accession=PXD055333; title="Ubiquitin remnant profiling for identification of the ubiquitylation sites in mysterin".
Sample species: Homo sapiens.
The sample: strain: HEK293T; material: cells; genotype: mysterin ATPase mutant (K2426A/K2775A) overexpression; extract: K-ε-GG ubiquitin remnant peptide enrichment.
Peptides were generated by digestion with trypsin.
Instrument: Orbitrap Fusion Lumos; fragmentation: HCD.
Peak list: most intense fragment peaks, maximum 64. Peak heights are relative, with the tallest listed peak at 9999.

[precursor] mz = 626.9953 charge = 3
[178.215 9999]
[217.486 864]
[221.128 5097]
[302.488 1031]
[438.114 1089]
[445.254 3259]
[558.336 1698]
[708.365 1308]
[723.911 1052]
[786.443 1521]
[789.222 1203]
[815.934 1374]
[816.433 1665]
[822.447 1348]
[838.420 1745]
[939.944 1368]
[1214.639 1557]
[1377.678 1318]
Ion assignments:
* 445.254 = y4
* 558.336 = y5
* 786.443 = y7
* 1214.639 = y10
* 815.934 = y14++
* 221.128 = a2
* 816.433 = y14++ iso1
Hits:
1) TFGPVYEGK[GG]DLIAQAR (0.90)
Calculated monoisotopic mass: 1877.9636 Da; Bonds covered: 5 of 15; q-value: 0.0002; Protein: ATP-dependent RNA helicase DDX50 (DDX50, Q9BQ39); Organism: Homo sapiens; Measured neutral mass: 1877.964 Da; Stretches of unproven order: T1-F2, G3-Y6, E7-K9, D10-L11, A13-R16